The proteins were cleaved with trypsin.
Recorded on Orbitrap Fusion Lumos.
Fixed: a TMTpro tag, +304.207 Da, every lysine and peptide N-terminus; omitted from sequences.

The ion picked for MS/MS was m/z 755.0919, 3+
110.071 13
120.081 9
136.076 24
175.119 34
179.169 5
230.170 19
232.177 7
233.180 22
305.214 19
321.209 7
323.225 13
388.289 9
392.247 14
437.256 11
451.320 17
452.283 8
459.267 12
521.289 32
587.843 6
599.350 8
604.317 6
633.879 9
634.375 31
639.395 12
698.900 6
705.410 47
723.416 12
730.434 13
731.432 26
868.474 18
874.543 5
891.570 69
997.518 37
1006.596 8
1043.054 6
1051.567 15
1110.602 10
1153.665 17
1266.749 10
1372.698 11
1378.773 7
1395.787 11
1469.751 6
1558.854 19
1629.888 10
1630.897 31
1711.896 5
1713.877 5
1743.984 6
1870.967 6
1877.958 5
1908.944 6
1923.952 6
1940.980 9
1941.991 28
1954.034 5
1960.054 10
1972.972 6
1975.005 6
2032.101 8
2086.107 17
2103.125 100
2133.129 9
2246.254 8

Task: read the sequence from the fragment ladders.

The precursor, m/z 755.0919 with charge state 3+, has neutral mass 2262.254 Da.

Reading the y ions from the C-terminus, with water plus a proton (19.018) as the start:
y1 175.119: +156.101 = R
y ion 459.267: +284.148 = maybe Q + R; order not shown
y ion 891.570: +432.303 = K(+304.21)
y ion 1006.596: +115.026 = D
y ion 1153.665: +147.069 = F
y ion 1266.749: +113.084 = L/I
y ion 1395.787: +129.038 = E
y ion 1558.854: +163.067 = Y
y ion 1629.888: +71.034 = A
Remaining mass between the last y ion and MH+: 633.37 = a gap, not read here

b series, reading in from the N-terminus, initial value a proton (1.007):
b1 392.247: +391.240 = S with the terminal +304.21
b2 521.289: +129.042 = E
b3 634.375: +113.086 = L/I
b4 705.410: +71.035 = A
b5 868.474: +163.064 = Y
b6 997.518: +129.044 = E
b7 1110.602: +113.084 = L/I
b9 1372.698: +262.096 = maybe D + F, or M + M; order not shown

What the steps support is SELAYELFDK(284.148 Da)R; they leave the rest open. Read L as L or I.

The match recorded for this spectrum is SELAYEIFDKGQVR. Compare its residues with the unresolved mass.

- GQV: calculated 284.148, observed 284.148
The peptide's calculated mass is 2262.251 Da.

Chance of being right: 0.99
Peak annotations: 120.081 (imm F), 136.076 (imm Y), 175.119 (y1), 305.214 (tag ion), 392.247 (b1), 459.267 (y4), 521.289 (b2), 633.879 (y8++), 634.375 (b3), 705.410 (b4), 868.474 (b5), 874.543 (y5-NH3), 891.570 (y5), 997.518 (b6), 1006.596 (y6), 1110.602 (b7), 1153.665 (y7), 1266.749 (y8), 1372.698 (b9), 1378.773 (y9-NH3), 1395.787 (y9), 1558.854 (y10), 1629.888 (y11)